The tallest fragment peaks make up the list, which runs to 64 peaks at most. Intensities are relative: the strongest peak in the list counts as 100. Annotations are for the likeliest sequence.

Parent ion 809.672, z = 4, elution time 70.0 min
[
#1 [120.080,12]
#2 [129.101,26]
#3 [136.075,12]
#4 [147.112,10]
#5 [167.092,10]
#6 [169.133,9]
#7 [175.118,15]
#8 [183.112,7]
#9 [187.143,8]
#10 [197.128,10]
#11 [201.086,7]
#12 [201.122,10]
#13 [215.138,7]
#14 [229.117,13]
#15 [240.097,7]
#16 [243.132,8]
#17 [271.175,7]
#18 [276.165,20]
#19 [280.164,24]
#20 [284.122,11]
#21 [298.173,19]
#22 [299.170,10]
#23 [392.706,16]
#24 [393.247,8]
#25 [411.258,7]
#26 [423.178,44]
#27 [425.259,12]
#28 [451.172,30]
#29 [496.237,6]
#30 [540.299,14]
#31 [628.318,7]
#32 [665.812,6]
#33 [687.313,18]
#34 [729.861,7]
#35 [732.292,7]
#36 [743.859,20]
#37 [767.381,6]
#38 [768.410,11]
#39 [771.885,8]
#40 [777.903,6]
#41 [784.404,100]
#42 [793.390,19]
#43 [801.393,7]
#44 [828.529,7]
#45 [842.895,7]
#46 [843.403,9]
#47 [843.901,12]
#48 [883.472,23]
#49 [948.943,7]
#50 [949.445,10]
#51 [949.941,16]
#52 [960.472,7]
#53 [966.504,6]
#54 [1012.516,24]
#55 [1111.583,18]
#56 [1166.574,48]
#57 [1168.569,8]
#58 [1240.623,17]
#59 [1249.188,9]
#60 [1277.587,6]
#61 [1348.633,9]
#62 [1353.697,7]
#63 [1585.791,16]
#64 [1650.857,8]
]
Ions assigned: 120.080 is imm(F) | 169.133 is int. VP-CO | 175.118 is y(1) | 183.112 is int. VT-H2O | 187.143 is int. TI-CO | 197.128 is int. VP | 201.086 is int. EA | 201.122 is int. VT | 215.138 is int. TI | 229.117 is int. EV | 243.132 is int. LE | 271.175 is int. AAK | 280.164 is int. PVT-H2O | 284.122 is b(2)-NH3 | 298.173 is int. PVT | 392.706 is y(6)²⁺ | 411.258 is int. PVTI | 425.259 is y(3) | 496.237 is b(13)³⁺ | 540.299 is int. PVTIE | 628.318 is b(17)³⁺ | 687.313 is b(12)²⁺ | 732.292 is b(6) | 743.859 is b(13)²⁺ | 767.381 is y(6)-NH3 | 768.410 is y(13)-H2O²⁺ | 784.404 is y(6) | 793.390 is b(14)²⁺ | 883.472 is y(7) | 1012.516 is y(8) | 1111.583 is y(9) | 1168.569 is b(21)-NH3²⁺ | 1240.623 is y(10) | 1353.697 is y(11) | 1585.791 is b(14) | 1650.857 is y(14)
Sequence: [+43.0058]-EKC[+57.0215]EAAKEALEALVPVTIEVEVPFDLHR, 0.90
Modifications: carbamylation on the N-terminus and carbamidomethylation on C3; Elemental formula: C143H231N37O46S; Protein match: Vigilin (HDLBP, Q00341); Protein positions: 958-985; Observed mass: 3234.659 Da; Residues the ladder does not order: E1-A6, K7-A12, P15-T17, P23-D25, L26-H27

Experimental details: Source species: Homo sapiens. Sample details: clinical group: histologically normal; time: fetal; material: testis; extract: basic reversed-phase peptide fractionation; method: basic reversed-phase fractionation, LTQ Orbitrap Elite; fraction: 24. Cleavage enzyme: trypsin. Dissociation method: HCD.